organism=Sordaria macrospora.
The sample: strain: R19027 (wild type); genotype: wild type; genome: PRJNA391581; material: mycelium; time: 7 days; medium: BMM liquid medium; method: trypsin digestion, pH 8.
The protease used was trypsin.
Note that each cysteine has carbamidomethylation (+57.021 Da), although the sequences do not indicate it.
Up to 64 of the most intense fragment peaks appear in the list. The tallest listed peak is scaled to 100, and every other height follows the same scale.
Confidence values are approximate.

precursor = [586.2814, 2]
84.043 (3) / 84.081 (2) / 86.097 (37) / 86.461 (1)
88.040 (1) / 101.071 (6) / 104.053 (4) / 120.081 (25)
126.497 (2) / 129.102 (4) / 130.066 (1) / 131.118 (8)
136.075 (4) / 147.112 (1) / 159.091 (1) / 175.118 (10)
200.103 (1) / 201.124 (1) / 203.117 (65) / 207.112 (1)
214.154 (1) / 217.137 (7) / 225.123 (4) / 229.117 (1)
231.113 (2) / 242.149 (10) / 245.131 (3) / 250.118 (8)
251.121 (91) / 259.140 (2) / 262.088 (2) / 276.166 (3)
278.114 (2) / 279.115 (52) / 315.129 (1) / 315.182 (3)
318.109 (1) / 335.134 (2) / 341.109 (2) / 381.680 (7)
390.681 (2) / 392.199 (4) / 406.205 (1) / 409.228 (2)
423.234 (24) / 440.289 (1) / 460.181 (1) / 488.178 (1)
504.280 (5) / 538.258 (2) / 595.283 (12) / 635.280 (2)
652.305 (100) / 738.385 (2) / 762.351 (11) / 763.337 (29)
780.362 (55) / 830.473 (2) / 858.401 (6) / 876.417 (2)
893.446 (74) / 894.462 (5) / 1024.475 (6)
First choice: FMLQGGDFTR
Confidence: very high, 99%
Mods: none | Elemental formula: C52H78N14O15S | Mass error: -0.8 ppm | Explained intensity: 79% | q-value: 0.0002 | From protein: Peptidyl-prolyl cis-trans isomerase (SMACR_01404, A0A8S8ZUD7) | Protein positions: 115-124 | Observed mass: 1170.548 Da | Residues whose order the peaks leave open: F1-M2
Peak identities:
84.043 (3) = immonium Q-NH3 / 84.081 (2) = ? / 86.097 (37) = immonium L/I / 86.461 (1) = ?
88.040 (1) = immonium D / 101.071 (6) = immonium Q / 104.053 (4) = immonium M / 120.081 (25) = immonium F
126.497 (2) = ? / 129.102 (4) = ? / 130.066 (1) = ? / 131.118 (8) = ?
136.075 (4) = ? / 147.112 (1) = ? / 159.091 (1) = ? / 175.118 (10) = y1
200.103 (1) = ? / 201.124 (1) = ? / 203.117 (65) = ? / 207.112 (1) = ?
214.154 (1) = internal-LQ-CO / 217.137 (7) = internal-ML-CO / 225.123 (4) = ? / 229.117 (1) = ?
231.113 (2) = ? / 242.149 (10) = internal-LQ / 245.131 (3) = internal-ML / 250.118 (8) = ?
251.121 (91) = a2 / 259.140 (2) = y2-NH3 / 262.088 (2) = ? / 276.166 (3) = y2
278.114 (2) = ? / 279.115 (52) = b2 / 315.129 (1) = ? / 315.182 (3) = ?
318.109 (1) = ? / 335.134 (2) = ? / 341.109 (2) = ? / 381.680 (7) = y7-H2O++
390.681 (2) = y7++ / 392.199 (4) = b3 / 406.205 (1) = y3-NH3 / 409.228 (2) = ?
423.234 (24) = y3 / 440.289 (1) = ? / 460.181 (1) = ? / 488.178 (1) = ?
504.280 (5) = ? / 538.258 (2) = y4 / 595.283 (12) = y5 / 635.280 (2) = y6-NH3
652.305 (100) = y6 / 738.385 (2) = ? / 762.351 (11) = y7-H2O / 763.337 (29) = y7-NH3
780.362 (55) = y7 / 830.473 (2) = ? / 858.401 (6) = ? / 876.417 (2) = y8-NH3
893.446 (74) = y8 / 894.462 (5) = ? / 1024.475 (6) = ?